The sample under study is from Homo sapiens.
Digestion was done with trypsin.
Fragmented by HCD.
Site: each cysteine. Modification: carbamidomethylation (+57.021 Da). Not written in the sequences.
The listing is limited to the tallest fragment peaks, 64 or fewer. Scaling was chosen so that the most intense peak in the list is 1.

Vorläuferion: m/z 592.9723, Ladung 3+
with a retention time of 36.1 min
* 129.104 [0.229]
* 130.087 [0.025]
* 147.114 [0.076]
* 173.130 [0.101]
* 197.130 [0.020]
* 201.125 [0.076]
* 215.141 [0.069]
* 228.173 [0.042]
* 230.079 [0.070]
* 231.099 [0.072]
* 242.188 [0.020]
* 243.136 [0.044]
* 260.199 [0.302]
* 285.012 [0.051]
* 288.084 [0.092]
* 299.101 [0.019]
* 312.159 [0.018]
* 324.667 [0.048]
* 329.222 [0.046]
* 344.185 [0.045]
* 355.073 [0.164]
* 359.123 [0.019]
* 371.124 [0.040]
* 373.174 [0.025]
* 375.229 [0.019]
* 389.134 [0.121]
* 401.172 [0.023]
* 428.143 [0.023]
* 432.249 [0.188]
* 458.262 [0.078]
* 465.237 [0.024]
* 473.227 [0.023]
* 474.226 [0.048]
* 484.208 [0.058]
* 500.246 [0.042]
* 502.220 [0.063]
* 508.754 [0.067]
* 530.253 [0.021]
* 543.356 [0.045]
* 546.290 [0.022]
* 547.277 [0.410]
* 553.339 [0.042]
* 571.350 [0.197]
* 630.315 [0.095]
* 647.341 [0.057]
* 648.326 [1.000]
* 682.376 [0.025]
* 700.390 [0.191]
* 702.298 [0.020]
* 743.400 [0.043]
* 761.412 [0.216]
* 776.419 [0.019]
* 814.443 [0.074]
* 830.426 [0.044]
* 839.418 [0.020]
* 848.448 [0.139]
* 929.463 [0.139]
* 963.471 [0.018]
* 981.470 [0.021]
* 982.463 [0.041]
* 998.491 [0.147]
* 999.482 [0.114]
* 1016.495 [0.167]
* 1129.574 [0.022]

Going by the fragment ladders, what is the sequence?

The 3+ precursor ion, m/z 592.9723, has neutral mass 1775.895 Da.

y-ion series, C-terminus onward, starting at 19.018 (water plus a proton):
y1 147.114: +128.096 = K
y2 260.199: +113.085 = L/I
y3 375.229: +115.030 = D
y4 432.249: +57.020 = G
y5 547.277: +115.028 = a mass that would fit D
y6 648.326: +101.049 = T
y7 761.412: +113.086 = L/I
y8 848.448: +87.036 = S
y9 963.471: +115.023 = D
From the last y ion up to MH+: 813.43 = residues not identified by this step

b ions: N-terminus first, starting mass one proton (1.007):
b2 228.173: +227.166 = a gap that fits K + V (order open)
b3 329.222: +101.049 = T
b4 458.262: +129.040 = E
b5 571.350: +113.088 = L/I
b6 700.390: +129.040 = E
b7 814.443: +114.053 = N
b8 929.463: +115.020 = D
b9 1016.495: +87.032 = S
b10 1129.574: +113.079 = L/I

Reading, N- to C-terminus: <gap 227.166>TELENDSLT<gap 115.028>GDLK (unresolved stretches are given as masses). Any L could be I.

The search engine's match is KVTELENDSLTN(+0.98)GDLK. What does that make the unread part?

KV accounts for the 227.166 gap (calc. 227.163).
N(+0.98) accounts for the 115.028 gap (calc. 115.027).
The peptide's calculated mass is 1775.879 Da.

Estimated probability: 99%
Peak identities: y1 (147.11), y2 (260.20), y3 (375.23), y4 (432.25), y5 (547.28), y6 (648.33), y6++ (324.67), y7 (761.41), y8 (848.45), y9 (963.47), b2 (228.17), b3 (329.22), b4 (458.26), b5 (571.35), b6 (700.39), b7 (814.44), b8 (929.46), b8++ (465.24), b9 (1016.50), b9++ (508.75), b10 (1129.57), y1-H2O (129.10), y1-NH3 (130.09), y2-H2O (242.19), y5-NH3 (530.25), y6-H2O (630.32), y7-H2O (743.40), y8-H2O (830.43), b5-H2O (553.34), b9-H2O (998.49), a5 (543.36), int(VT-CO) (173.13), int(LT-H2O) (197.13), int(VT) (201.13), int(LT) (215.14), int(ND) (230.08), int(TE) (231.10), int(EL) (243.14), int(N(+0.98)GD) (288.08), int(TEL) (344.19), int(END) (359.12), int(TN(+0.98)GD) (389.13), int(N(+0.98)GDL) (401.17), int(TELE) (473.23)